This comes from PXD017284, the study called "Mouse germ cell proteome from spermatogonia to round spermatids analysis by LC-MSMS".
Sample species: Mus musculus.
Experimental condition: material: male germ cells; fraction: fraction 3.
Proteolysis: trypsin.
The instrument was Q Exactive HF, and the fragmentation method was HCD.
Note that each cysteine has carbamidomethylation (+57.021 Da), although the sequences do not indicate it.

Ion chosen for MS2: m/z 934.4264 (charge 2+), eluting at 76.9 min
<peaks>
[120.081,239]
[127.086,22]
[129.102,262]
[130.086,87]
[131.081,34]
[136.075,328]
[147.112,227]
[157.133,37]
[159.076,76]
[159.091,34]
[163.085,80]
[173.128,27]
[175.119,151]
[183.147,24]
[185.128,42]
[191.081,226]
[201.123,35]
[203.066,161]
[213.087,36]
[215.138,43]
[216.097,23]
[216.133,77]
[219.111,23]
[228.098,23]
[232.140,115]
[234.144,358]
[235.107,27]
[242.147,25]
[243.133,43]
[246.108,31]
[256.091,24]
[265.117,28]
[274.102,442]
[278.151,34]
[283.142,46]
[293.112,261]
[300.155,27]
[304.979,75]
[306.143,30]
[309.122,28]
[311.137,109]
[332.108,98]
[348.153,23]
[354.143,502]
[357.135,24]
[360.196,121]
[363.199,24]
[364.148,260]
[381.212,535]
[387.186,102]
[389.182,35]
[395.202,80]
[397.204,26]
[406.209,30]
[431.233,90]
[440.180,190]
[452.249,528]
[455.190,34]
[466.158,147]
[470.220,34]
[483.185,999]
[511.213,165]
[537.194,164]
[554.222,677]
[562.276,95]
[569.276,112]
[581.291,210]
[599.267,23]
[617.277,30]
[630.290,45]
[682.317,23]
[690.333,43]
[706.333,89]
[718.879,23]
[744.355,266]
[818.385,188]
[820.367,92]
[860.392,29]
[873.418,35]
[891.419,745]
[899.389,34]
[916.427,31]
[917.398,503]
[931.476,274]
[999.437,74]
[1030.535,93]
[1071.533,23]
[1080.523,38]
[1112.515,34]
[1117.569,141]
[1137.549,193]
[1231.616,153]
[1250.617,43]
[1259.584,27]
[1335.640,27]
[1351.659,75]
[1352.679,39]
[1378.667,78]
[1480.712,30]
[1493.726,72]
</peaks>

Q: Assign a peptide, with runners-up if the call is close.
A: SASEDFNSVIQQMAQGR 99%

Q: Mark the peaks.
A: immonium F = 120.081; a2 = 131.081; b2 = 159.076; y1 = 175.119; b3-H2O = 228.098; y2 = 232.140; b3 = 246.108; b4-H2O = 357.135; y3 = 360.196; y4 = 431.233; y5 = 562.276; y6 = 690.333; y7 = 818.385; y8 = 931.476; y9 = 1030.535; y10 = 1117.569; y11 = 1231.616; y12 = 1378.667; y13 = 1493.726
Probably co-isolated: SDALETLGFLNHYQMK [z=2] - y1 = 147.112; b2 = 203.066; b3 = 274.102; y2 = 278.151; b4 = 387.186; y3 = 406.209; y4 = 569.276; b6 = 617.277; y5 = 706.333; y8 = 1080.523; y9 = 1137.549; y12 = 1480.712